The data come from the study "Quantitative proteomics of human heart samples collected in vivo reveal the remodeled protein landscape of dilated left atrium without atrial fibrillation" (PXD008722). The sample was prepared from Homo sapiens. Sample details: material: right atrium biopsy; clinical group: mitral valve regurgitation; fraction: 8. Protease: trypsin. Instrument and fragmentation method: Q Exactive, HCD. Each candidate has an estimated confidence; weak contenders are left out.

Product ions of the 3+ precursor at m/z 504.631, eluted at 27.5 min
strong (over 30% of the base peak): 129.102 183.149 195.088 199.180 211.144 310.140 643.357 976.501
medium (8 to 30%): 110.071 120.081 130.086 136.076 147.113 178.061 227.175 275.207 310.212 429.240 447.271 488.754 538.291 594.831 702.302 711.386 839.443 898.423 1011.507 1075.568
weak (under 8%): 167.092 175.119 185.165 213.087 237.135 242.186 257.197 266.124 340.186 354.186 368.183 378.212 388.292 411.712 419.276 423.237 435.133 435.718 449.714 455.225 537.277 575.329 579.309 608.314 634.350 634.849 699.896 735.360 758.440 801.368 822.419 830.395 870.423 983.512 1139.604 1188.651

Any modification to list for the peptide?
Yes, the peptide bears carbamidomethylation on C8.

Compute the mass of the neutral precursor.
A neutral mass of 1510.871 Da follows from (m/z − 1.00728) × 3.

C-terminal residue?
Residue: lysine (K).

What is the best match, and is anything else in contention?
- LLPLVHQC[Carbamidomethyl]YLKK	99%

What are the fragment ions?
147.113 [y1], 275.207 [y2], 388.292 [y3], 711.386 [y5], 839.443 [y6], 976.501 [y7], 488.754 [y7 2+], 1075.568 [y8], 538.291 [y8 2+], 1188.651 [y9], 594.831 [y9 2+], 643.357 [y10 2+], 429.240 [y10 3+], 699.896 [y11 2+], 227.175 [b2], 129.102 [y1-H2O], 130.086 [y1-NH3], 257.197 [y2-H2O], 822.419 [y6-NH3], 411.712 [y6-NH3 2+], 634.849 [y10-NH3 2+], 199.180 [a2], 183.149 [int LP-CO], 211.144 [int LP], 237.135 [int VH], 242.186 [int LK], 266.124 [int HQ], 310.212 [int PLV], 447.271 [int PLVH], 575.329 [int PLVHQ], 735.360 [int PLVHQC[Carbamidomethyl]], 110.071 [imm(H)], 136.076 [imm(Y)]